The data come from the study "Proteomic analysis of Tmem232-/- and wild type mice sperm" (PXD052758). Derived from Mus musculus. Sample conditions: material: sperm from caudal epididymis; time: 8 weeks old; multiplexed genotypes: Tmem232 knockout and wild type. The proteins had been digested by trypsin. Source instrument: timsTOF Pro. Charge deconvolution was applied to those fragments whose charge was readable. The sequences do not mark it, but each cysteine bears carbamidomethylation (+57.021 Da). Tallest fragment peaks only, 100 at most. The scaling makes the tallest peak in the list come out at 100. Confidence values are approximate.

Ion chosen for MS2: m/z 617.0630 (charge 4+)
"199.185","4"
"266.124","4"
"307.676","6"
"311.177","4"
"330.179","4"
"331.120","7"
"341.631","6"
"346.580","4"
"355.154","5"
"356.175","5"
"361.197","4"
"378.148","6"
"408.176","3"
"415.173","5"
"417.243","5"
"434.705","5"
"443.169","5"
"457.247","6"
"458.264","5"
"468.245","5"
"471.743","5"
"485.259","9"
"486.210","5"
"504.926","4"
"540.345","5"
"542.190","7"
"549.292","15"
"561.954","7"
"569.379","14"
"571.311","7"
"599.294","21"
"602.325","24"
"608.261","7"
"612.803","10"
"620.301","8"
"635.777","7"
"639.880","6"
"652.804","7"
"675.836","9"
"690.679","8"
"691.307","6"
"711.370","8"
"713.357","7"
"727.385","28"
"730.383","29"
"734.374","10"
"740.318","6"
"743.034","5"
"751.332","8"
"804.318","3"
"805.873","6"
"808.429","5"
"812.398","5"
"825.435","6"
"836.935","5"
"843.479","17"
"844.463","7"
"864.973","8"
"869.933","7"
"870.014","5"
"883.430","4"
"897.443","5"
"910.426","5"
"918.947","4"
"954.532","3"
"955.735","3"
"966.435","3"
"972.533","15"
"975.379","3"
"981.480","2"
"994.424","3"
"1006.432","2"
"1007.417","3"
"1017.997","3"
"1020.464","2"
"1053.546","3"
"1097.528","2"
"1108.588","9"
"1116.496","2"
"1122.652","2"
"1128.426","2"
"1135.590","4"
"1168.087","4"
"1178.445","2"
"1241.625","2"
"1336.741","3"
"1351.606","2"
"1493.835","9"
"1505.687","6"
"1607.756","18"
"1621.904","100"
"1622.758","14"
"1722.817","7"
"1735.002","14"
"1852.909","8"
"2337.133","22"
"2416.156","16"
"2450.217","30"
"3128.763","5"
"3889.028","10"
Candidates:
1) KLSFHNLQEEMHQLQGQLER (90%)
Modified residues: none
Formula: C106H169N33O33S
Monoisotopic mass: 2464.2281 Da
Mass error: -2.1 ppm
Explained intensity: 28%
Backbone bonds with an ion: 9 of 19
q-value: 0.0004
Organism: Mus musculus
Precursor neutral mass: 2464.223 Da
Order taken from the database: L2-H5, L7-E9, E10-M11, H12-Q13, G16-Q17, L18-R20
Fragment matches: 417.243 y3, 486.210 internal SFHN, 549.292 b9++, 602.325 y5, 612.803 prec-NH3++++, 675.836 y11-H2O++, 713.357 y6-NH3, 727.385 b6, 730.383 y6, 843.479 y7, 869.933 y14++, 1108.588 y9, 1607.756 y13-H2O, 1622.758 b13, 1852.909 y15, 2337.133 y19